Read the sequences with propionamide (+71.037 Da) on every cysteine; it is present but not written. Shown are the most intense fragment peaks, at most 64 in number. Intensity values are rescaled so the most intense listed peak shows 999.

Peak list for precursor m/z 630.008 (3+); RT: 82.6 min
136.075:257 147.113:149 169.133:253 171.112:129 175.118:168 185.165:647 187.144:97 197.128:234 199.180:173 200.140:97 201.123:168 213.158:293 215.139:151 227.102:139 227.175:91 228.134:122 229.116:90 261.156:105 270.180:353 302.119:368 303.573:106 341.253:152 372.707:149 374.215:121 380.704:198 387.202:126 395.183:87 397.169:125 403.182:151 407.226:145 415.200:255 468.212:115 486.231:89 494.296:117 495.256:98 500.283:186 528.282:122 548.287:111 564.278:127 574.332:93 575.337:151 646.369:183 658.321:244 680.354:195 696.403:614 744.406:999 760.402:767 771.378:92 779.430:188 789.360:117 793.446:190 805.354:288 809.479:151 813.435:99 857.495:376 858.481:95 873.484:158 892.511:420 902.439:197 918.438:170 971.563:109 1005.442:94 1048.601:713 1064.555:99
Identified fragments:
mz,ion
175.118,y1
187.144,a2
197.128,b2-H2O
215.139,b2
372.707,y6^2
415.200,b4-H2O
486.231,b5-H2O
528.282,int PGM[Oxidation]IL
548.287,y4
658.321,b7
744.406,y6
805.354,b8
857.495,y7
918.438,b9
First choice: ITM[Oxidation]AAPGM[Oxidation]ILLPVLMER (possible); ITM[Oxidation]AAPGMILLPVLM[Oxidation]ER (possible)
Source protein: Sideroflexin-2 (SFXN2, Q5EA43)
Position in protein: 233-249

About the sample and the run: This sample is of Bos taurus origin. Experimental condition: strain: German Holstein; material: kidney cortex and medulla; medium: total mixed ration, 15% crude protein. enzyme=trypsin. MS instrument: Q Exactive HF.